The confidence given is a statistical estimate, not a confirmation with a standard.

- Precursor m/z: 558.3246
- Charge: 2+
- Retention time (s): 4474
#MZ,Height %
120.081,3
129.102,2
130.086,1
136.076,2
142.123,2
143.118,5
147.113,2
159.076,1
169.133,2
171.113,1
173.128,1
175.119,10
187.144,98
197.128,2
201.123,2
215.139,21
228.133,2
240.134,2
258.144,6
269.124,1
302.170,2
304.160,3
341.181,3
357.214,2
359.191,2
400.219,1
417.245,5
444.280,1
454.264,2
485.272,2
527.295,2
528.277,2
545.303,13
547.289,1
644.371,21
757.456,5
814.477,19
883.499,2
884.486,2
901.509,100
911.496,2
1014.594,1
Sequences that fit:
1) TLSGLVQLER | almost certain, 99%
Mods: none; Theoretical neutral mass: 1114.6346 Da; Precursor mass error: +0.0 ppm; Intensity explained: 94%; Cleavages seen: 9 of 9; Neutral mass: 1114.635 Da; Residues whose order the peaks leave open: none
Assignments: 901.509 y8 | 187.144 a2 | 215.139 b2 | 644.371 y5 | 814.477 y7 | 545.303 y4 | 175.119 y1 | 258.144 int LSG | 417.245 y3 | 143.118 int GL-CO | 757.456 y6 | 341.181 b4-H2O | 304.160 y2 | 883.499 y8-H2O | 197.128 b2-H2O | 884.486 y8-NH3 | 240.134 int LSG-H2O | 528.277 y4-NH3 | 228.133 int VQ | 454.264 b5-H2O | 201.123 int LS | 359.191 b4 | 302.170 b3 | 527.295 y4-H2O | 357.214 int SGLV | 1014.594 y9 | 173.128 int LS-CO | 171.113 int GL | 400.219 y3-NH3

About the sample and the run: Sample: Marchantia polymorpha. Protease used: trypsin. MS/MS on Orbitrap Exploris 480, fragmentation by HCD.